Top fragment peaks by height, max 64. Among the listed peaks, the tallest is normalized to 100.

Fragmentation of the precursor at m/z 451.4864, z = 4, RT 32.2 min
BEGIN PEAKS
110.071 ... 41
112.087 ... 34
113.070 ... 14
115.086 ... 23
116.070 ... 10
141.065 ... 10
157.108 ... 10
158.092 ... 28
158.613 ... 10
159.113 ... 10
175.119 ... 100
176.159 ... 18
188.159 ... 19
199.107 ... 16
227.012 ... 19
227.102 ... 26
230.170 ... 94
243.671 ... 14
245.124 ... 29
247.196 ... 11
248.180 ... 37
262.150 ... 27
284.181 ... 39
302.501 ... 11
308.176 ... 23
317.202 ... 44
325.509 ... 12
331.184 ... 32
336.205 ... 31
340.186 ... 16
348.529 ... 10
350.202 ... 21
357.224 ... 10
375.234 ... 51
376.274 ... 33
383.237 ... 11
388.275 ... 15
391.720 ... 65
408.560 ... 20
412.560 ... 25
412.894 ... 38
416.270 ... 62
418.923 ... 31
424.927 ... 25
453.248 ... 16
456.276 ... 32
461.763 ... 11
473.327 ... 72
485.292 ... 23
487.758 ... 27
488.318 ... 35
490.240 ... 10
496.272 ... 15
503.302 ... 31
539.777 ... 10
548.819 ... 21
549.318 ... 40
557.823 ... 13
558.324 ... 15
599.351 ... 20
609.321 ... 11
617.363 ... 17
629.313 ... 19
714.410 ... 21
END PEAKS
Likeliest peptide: (+229.16)-RQHRDS(+79.97)PEILSR (very strong)
Modifications: a TMT 6/10/11-plex tag on the N-terminus and phosphorylation on S6
Precursor error: +0.8 ppm
Bonds covered: 7 of 11
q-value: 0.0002
Protein's organism: Homo sapiens
Observed mass: 1801.916 Da
Residues the ladder does not order: R1-D5
Assigned peaks:
175.119: y1
262.150: y2
375.234: y3
488.318: y4
617.363: y5
714.410: y6
461.763: b5^2
308.176: b5^3
157.108: y1-18
158.092: y1-17
245.124: y2-17
357.224: y3-18
599.351: y5-18
453.248: b5-17^2
496.272: b6-98^2
609.321: b8-98^2
340.186: int. PEI
110.071: immonium H
112.087: immonium R-17
230.170: intact tag

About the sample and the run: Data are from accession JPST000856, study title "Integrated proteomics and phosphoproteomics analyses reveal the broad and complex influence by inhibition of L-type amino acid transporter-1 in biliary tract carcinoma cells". Organism of origin: Homo sapiens. Experimental condition: strain: KKU-213; material: biliary tract cancer cells; extract: IMAC phosphopeptide enrichment. Proteolysis: trypsin. Instrument: Q Exactive.